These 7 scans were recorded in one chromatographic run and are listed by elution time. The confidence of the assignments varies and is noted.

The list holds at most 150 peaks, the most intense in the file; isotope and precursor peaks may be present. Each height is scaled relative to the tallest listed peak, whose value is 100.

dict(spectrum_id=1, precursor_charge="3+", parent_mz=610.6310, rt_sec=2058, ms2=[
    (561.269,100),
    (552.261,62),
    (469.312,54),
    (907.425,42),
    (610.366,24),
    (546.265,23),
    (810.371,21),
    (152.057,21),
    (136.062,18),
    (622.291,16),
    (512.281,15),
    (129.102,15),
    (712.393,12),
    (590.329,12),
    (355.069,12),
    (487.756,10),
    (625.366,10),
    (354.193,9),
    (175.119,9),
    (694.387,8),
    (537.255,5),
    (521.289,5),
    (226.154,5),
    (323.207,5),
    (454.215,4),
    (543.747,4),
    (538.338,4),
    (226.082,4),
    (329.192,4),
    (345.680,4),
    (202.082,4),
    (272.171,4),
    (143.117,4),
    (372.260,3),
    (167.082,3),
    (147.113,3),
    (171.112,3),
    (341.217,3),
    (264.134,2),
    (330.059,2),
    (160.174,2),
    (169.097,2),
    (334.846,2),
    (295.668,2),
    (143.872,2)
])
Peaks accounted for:
y1 +K 147.113
y3 +PK 372.260
y4 +P 469.312
y7 +SSS[+79.9663] 810.371
b2 +LG 171.112
b6 622.291
b9 +LDG 907.425
b9^2+ 454.215
y1-H2O 129.102
y5-H3PO4 538.338
y6-H3PO4 625.366
y7-H3PO4 712.393
a2 143.117
internal PPK 323.207
Candidates:
1. LGEHGQLDGLSSS[+79.9663]PPKK	probable
Calculated mass: 1828.8720 Da; Backbone bonds with an ion: 7 of 16; Organism: Homo sapiens

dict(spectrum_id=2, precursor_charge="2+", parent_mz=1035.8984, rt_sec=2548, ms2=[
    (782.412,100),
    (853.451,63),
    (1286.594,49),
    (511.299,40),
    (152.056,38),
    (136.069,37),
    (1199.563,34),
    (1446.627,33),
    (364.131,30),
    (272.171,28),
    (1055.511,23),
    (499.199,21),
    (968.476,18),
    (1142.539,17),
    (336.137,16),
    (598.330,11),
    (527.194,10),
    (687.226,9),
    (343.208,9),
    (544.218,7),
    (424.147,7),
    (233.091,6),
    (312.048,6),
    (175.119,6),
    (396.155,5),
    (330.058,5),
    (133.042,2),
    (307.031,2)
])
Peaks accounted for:
y1 +R 175.119
y2 +P 272.171
y3 +A 343.208
y5 +PA 511.299
y6 +S 598.330
y8 +PS 782.412
y9 +A 853.451
y10 +D 968.476
y11 +S 1055.511
y12 +S 1142.539
y13 +G 1199.563
y14 +S 1286.594
y15 +C[+57.0215] 1446.627
b3-H3PO4 364.131
b4-H3PO4 527.194
b5-H3PO4 687.226
Imm-C(cam) 133.042
Candidates:
1. MS[+79.9663]YYC[+57.0215]SGSSDAPSSPAAPR	confident
Calculated mass: 2069.7860 Da; Backbone bonds with an ion: 13 of 18; Organism: Homo sapiens

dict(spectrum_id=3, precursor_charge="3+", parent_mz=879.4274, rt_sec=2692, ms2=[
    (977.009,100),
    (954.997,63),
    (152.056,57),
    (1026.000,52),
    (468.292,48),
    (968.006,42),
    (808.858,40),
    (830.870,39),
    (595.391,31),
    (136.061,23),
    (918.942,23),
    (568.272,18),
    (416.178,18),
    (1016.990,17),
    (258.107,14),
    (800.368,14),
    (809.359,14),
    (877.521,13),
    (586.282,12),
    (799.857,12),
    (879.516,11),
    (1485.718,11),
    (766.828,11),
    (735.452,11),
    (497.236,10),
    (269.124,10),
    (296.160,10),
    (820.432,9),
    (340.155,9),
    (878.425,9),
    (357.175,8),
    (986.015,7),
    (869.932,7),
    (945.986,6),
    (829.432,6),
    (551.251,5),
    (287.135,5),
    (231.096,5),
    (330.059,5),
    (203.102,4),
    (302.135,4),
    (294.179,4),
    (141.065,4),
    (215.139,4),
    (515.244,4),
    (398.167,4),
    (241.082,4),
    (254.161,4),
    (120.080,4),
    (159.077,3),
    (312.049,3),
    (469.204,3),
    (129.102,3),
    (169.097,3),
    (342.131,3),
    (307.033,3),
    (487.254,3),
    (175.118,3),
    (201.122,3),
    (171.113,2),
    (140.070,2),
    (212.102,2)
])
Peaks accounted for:
y2 +PV 215.139
y4 +PR 468.292
y19^2+ 1026.000
b2 +GT 159.077
b3 +Q 287.135
b4 +E 416.178
b5 +V 515.244
b6 +A 586.282
y16-H3PO4^2+ 829.432
y19-H3PO4^2+ 977.009
y19-H2O^2+ 1016.990
b2-H2O 141.065
b3-H2O 269.124
b4-H2O 398.167
b5-H2O 497.236
b6-H2O 568.272
a5 487.254
internal PPT 296.160
internal QEV 357.175
Candidates:
1. GTQEVAPPTPLTPTSHTANTS[+79.9663]PRPV	likely
2. GTQEVAPPTPLTPTSHTANT[+79.9663]SPRPV	unlikely
The doubt is over which residue is modified.
Organism: Homo sapiens

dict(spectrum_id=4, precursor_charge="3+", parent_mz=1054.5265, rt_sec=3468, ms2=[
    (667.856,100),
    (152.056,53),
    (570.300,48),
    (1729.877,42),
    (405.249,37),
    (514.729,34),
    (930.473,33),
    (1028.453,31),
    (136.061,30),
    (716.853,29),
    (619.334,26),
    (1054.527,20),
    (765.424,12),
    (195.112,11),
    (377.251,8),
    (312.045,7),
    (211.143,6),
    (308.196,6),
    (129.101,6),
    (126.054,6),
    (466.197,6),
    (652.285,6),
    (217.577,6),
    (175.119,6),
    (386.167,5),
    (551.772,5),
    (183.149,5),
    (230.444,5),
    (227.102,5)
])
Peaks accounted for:
y1 +R 175.119
y6 570.300
y10 1028.453
y10^2+ 514.729
y14^2+ 716.853
b17 1729.877
y10-H3PO4 930.473
y13-H3PO4^2+ 619.334
p^3+ 1054.527
internal PL-CO 183.149
internal PP 195.112
internal PL 211.143
internal PE 227.102
internal LPP 308.196
internal LPPP 405.249
Candidates:
1. LSPDPEERPGAEGAPLLPPPLPPPS[+79.9663]PPGSGR	possible

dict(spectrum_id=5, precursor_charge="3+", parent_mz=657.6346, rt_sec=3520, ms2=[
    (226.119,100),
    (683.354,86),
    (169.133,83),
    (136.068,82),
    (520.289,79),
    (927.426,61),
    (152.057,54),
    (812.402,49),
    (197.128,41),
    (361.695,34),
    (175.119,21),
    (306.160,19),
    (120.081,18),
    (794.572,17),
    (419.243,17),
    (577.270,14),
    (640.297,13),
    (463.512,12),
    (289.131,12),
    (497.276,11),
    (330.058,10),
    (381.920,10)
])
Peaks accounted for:
y1 +R 175.119
y2 +M 306.160
y3 +L 419.243
y4 +T 520.289
y5 +Y 683.354
y6 +E 812.402
y7 +D 927.426
b2 +PV 197.128
y2-NH3 289.131
a2 169.133
internal PQ 226.119
Candidates:
1. PVPQPS[+79.9663]SASLDEYTLMR	possible
2. PVPQPSS[+79.9663]ASLDEYTLMR	unlikely
3. PVPQPSSAS[+79.9663]LDEYTLMR	unlikely
The doubt is over which residue is modified.
Organism: Homo sapiens

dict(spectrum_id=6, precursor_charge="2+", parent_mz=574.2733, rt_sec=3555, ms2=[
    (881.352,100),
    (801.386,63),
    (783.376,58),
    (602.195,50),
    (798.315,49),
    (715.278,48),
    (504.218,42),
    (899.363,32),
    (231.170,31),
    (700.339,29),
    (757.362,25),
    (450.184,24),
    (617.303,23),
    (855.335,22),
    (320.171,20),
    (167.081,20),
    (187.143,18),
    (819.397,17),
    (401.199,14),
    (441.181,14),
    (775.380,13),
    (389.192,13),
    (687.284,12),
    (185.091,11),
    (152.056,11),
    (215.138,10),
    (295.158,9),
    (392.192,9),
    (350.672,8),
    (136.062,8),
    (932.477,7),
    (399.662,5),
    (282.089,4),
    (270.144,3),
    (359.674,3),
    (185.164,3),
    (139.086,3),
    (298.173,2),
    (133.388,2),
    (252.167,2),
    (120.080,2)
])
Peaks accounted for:
y2 +LV 231.170
b2 +RY 320.171
b4 +S[+79.9663]D 602.195
b5 +L 715.278
b3-H3PO4 389.192
b4-H3PO4 504.218
b5-H3PO4 617.303
b6-H2O 798.315
b6-H3PO4^2+ 359.674
b6-H2O^2+ 399.662
b7-H3PO4 819.397
b7-H2O 899.363
b7-H2O^2+ 450.184
b8-H3PO4 932.477
a5 687.284
internal LT-CO 187.143
internal LT 215.138
Candidates:
1. RYS[+79.9663]DLTTLV	confident
Calculated mass: 1146.5322 Da; Backbone bonds with an ion: 4 of 8; Organism: Homo sapiens

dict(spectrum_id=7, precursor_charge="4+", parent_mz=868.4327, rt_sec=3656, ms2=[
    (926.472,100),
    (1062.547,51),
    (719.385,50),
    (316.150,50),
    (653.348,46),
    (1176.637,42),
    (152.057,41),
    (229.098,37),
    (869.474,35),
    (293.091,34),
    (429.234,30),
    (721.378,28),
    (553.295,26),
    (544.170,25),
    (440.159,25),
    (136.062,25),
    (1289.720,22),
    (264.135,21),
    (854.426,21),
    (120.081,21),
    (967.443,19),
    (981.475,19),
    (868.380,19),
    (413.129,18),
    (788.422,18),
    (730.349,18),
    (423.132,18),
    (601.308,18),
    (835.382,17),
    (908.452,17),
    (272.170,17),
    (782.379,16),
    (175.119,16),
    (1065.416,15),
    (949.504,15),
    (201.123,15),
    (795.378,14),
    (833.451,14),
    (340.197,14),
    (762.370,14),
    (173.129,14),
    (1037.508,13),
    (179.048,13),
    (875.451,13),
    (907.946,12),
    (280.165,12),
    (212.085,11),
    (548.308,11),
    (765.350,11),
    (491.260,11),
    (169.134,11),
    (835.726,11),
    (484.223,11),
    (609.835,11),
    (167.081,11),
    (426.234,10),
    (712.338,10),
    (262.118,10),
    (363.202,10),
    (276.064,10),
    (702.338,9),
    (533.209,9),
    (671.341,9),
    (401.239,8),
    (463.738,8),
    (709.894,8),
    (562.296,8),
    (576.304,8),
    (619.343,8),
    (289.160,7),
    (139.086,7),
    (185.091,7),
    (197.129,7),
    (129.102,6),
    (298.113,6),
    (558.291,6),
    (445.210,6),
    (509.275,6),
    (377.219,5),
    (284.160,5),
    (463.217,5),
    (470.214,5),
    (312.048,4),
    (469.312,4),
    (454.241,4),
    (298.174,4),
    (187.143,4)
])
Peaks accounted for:
y3 +HAI 340.197
y4 +N 454.241
y5 +F 601.308
y6 +E 730.349
y8 +PV 926.472
y8^2+ 463.738
y15^2+ 854.426
b2 +SP 185.091
b5 +PVQ 509.275
y6-H2O 712.338
y8-H2O 908.452
y9-NH3 1037.508
b2-H2O 167.081
b3-H2O 264.135
b4-H2O 363.202
b5-H2O 491.260
b11-H3PO4^2+ 562.296
b13-H2O^2+ 702.338
b17-H3PO4^2+ 833.451
internal PVT-H2O 280.165
internal PVT 298.174
internal VTIS 401.239
internal PSLQ 426.234
internal FNHA 470.214
Imm-F 120.081
Candidates:
1. SPPVQPHT[+79.9663]PVTISLGTAPSLQNNQPVEFNHAI	likely
2. S[+79.9663]PPVQPHTPVTISLGTAPSLQNNQPVEFNHAI	unlikely
The doubt is over which residue is modified.
Organism: Homo sapiens

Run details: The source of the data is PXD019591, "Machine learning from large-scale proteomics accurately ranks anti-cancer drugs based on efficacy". Organism of origin: Homo sapiens. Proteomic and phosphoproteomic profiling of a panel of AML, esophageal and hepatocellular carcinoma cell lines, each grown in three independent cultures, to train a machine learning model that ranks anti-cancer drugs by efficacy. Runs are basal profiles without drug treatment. Sample conditions: material: cancer cell line. Protease: trypsin. The measurements were made on Q Exactive Plus.